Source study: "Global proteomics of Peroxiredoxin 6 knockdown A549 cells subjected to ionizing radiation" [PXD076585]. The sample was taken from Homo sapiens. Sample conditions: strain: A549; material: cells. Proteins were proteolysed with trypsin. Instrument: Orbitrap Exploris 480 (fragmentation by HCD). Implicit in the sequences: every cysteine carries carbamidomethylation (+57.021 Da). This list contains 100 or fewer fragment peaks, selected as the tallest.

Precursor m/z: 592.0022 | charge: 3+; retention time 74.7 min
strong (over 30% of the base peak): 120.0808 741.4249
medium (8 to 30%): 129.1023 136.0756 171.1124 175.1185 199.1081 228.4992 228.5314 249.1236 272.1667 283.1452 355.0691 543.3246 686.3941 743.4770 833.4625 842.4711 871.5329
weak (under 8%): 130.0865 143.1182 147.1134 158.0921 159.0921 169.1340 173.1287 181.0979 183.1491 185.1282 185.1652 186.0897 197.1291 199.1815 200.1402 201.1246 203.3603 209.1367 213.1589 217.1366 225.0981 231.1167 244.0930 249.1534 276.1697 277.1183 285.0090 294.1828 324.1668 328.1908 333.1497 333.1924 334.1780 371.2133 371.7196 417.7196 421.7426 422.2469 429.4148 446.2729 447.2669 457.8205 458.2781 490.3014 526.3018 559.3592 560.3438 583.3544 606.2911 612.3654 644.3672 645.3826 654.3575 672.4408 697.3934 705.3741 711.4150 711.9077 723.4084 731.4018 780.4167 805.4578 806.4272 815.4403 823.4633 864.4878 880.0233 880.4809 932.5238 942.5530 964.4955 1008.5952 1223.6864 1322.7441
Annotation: 120.0808 F immonium | 143.1182 internal LG-CO | 158.0921 y1-NH3 | 171.1124 internal LG | 173.1287 internal VT-CO | 175.1185 y1 | 181.0979 internal TP-H2O | 185.1652 internal VL-CO | 199.1081 internal TP | 201.1246 internal VT | 213.1589 internal VL | 231.1167 internal VM | 272.1667 y5^2 | 276.1697 y2 | 333.1924 y3 | 371.2133 y7^2 | 421.7426 y8^2 | 422.2469 y8^2 iso1 | 446.2729 y4 | 458.2781 b4 | 526.3018 y5-NH3 | 543.3246 y5 | 644.3672 y6 | 686.3941 b6 | 723.4084 y7-H2O | 741.4249 y7 | 815.4403 b7-H2O | 823.4633 y15^2 | 833.4625 b7 | 842.4711 y8 | 932.5238 b8
Top candidate: KVMVLDFVTPTPLGTR (99%)
Molecular formula: C81H136N20O22S
Monoisotopic mass: 1772.9859 Da
Matched intensity: 52%
Organism: Homo sapiens
Precursor neutral mass: 1772.985 Da